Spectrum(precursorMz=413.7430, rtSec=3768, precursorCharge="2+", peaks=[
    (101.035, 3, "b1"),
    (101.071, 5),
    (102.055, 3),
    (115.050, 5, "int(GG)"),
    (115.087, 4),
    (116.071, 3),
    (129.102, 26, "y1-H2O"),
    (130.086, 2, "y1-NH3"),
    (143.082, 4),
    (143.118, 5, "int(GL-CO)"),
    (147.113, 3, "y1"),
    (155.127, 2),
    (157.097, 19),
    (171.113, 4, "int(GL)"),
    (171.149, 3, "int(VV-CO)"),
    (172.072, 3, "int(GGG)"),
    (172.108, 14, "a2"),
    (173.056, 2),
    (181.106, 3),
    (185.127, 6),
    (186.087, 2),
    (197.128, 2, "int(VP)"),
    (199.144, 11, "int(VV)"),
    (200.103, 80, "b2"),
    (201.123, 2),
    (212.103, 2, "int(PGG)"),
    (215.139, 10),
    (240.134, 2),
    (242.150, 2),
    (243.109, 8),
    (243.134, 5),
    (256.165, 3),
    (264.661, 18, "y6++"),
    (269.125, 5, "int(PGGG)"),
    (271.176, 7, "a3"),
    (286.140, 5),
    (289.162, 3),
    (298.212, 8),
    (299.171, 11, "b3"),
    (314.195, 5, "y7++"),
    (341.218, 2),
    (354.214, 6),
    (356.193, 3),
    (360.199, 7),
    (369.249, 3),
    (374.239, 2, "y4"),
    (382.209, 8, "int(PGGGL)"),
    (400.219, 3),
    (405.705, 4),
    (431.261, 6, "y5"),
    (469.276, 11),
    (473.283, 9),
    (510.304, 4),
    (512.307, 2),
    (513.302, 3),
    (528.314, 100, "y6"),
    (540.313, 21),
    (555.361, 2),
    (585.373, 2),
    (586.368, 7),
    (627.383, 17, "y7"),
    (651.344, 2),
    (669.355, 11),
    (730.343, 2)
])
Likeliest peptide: (carb)-GVVPGGGLK
P(correct): 0.99
Next best: none found
Formula: C36H63N11O11
Calculated mass: 825.4709 Da
Explained intensity: 62%
Bond coverage: 6 of 8
Neutral mass: 825.471 Da
Order taken from the database: G6-L8

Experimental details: The specimen is from Homo sapiens. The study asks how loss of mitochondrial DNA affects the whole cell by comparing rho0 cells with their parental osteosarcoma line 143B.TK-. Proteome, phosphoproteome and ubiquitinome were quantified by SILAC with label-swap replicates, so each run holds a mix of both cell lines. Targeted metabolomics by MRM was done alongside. Recorded for this sample: material: cells; strain: 143B.TK- and its rho0 derivative (mixed); method: SILAC labelling, Q Exactive; silac mix: rho0 cells versus parental 143B.TK- cells. The protein sample was treated with trypsin for digestion. Peptide fragmentation: HCD.